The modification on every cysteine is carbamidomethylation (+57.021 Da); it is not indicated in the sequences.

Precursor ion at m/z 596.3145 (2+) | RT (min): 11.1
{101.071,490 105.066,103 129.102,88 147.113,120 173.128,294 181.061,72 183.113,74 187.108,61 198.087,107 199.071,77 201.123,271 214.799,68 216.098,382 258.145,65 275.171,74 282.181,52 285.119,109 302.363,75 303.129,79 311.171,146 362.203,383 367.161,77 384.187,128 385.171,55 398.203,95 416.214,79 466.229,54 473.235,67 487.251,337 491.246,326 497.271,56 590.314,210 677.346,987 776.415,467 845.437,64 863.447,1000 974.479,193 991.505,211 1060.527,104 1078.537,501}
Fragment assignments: 147.113 y1, 275.171 y2, 362.203 y3, 491.246 y4, 590.314 y5, 677.346 y6, 776.415 y7, 863.447 y8, 991.505 y9, 1078.537 y10, 201.123 b2, 416.214 b4, 129.102 y1-H2O, 258.145 y2-NH3, 473.235 y4-H2O, 845.437 y8-H2O, 974.479 y9-NH3, 487.251 y9-H2O²⁺, 1060.527 y10-H2O, 183.113 b2-H2O, 311.171 b3-H2O, 398.203 b4-H2O, 497.271 b5-H2O, 173.128 a2, 187.108 internal-SV, 198.087 internal-SQ-H2O, 216.098 internal-SQ, 285.119 internal-SQS-H2O, 303.129 internal-SQS, 101.071 Q immonium
Plausible peptides: {"ISQSVSVESQK": "confident"}
Formula: C49H86N14O20
Monoisotopic mass: 1190.6143 Da
Precursor error: +0.1 ppm
Bonds covered: 10 of 10
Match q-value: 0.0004
Residues the ladder does not order: none

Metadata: Sampled organism(s): Legionella pneumophila. The peptides come from proteins digested with trypsin. Instrument: Q Exactive; fragmentation: HCD.